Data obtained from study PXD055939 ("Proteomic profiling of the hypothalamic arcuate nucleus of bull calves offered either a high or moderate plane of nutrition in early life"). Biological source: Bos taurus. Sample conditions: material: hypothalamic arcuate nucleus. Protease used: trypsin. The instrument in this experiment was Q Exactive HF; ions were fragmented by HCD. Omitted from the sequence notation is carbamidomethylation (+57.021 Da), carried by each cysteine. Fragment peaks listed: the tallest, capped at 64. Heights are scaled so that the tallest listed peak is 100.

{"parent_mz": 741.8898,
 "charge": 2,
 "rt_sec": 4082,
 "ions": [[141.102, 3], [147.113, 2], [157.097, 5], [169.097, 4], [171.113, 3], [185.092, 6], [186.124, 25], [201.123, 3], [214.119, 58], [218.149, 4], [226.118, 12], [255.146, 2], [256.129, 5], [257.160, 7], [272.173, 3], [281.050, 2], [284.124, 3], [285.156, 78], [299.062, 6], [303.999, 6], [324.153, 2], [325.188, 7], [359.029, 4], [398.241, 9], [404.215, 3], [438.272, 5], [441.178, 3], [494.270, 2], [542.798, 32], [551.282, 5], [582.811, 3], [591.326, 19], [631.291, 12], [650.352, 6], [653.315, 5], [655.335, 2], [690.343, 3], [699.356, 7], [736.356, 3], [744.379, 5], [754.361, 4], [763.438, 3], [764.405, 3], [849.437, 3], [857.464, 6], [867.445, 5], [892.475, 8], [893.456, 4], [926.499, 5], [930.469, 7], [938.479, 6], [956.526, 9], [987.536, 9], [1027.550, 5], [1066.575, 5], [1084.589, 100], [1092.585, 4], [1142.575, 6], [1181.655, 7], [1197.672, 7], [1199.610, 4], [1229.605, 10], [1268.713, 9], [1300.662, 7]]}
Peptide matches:
- DSVPQVLLPEEEK: 99%
PTMs: none
Formula: C65H107N15O24
Precursor error: +2.5 ppm
Intensity explained: 34%
Cleavages seen: 7 of 12
From protein: Rac/Cdc42 guanine nucleotide exchange factor 6 (ARHGEF6, E1BIM5)
Measured neutral mass: 1481.765 Da
Peak identities: y1+ 147.113, y5+ 631.291, y6+ 744.379, y7+ 857.464, y8+ 956.526, y9+ 1084.589, y9++ 542.798, y10++ 591.326, y9-H2O+ 1066.575, y10-NH3++ 582.811, b3-H2O+ 284.124, internal-VPQ 325.188, internal-PQVL 438.272
Probably mixed in: SPASDTYIVFGEAK [z=2] - b2+ 185.092, y2+ 218.149, b3+ 256.129, y4+ 404.215, y5+ 551.282, y6+ 650.352, y7+ 763.438, y8+ 926.499, y9+ 1027.550, y10+ 1142.575, y11+ 1229.605